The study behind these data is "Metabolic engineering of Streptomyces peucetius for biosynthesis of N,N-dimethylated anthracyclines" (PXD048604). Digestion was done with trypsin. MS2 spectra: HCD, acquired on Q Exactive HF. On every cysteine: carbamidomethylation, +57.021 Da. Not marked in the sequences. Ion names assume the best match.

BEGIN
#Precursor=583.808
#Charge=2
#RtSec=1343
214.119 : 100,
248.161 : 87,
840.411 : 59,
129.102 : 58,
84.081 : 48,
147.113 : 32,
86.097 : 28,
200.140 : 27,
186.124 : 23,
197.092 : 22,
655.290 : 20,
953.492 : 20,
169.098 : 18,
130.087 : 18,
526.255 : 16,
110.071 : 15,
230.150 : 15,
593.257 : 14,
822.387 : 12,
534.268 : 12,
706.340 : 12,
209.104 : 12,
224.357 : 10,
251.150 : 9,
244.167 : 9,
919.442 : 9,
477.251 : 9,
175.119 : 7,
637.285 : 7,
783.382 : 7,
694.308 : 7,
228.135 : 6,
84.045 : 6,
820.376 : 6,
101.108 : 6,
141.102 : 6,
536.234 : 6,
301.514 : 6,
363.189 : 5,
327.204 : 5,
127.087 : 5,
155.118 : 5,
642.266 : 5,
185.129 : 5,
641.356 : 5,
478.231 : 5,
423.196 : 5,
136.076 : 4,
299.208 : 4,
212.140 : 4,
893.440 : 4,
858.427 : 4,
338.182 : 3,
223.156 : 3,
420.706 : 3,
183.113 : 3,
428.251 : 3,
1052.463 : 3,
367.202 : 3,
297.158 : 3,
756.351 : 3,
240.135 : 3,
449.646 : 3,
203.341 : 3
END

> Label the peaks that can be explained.
y1+ 147.113, y2+ 248.161, y3+ 363.189, y4+ 526.255, y5+ 655.290, y6+ 783.382, y7+ 840.411, y7++ 420.706, y8+ 953.492, y8++ 477.251, y9++ 534.268, b2+ 214.119, b3+ 327.204, b6+ 641.356, b8+ 919.442, y1-H2O+ 129.102, y1-NH3+ 130.087, y2-H2O+ 230.150, y5-H2O+ 637.285, y7-H2O+ 822.387, b2-NH3+ 197.092, b4-NH3+ 367.202, a2+ 186.124, a3+ 299.208, NI-CO internal 200.140, NI internal 228.135, IGKE internal 428.251, GKEY internal 478.231, KEYD internal 536.234, imm E-H2O 84.045, imm K-NH3 84.081, imm L/I 86.097, imm K 101.108, imm Y 136.076

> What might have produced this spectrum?
VNIGKEYDTK 99%

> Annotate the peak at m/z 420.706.
Ion y7++ is the peak at m/z 420.706: the last 7 residues (GKEYDTK), charge 2+.

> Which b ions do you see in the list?
b2, b3, b6 and b8.

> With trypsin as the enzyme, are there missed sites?
1: after K5.

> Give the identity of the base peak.
It is b2+ at m/z 214.119: the first 2 residues (VN), charge 1+.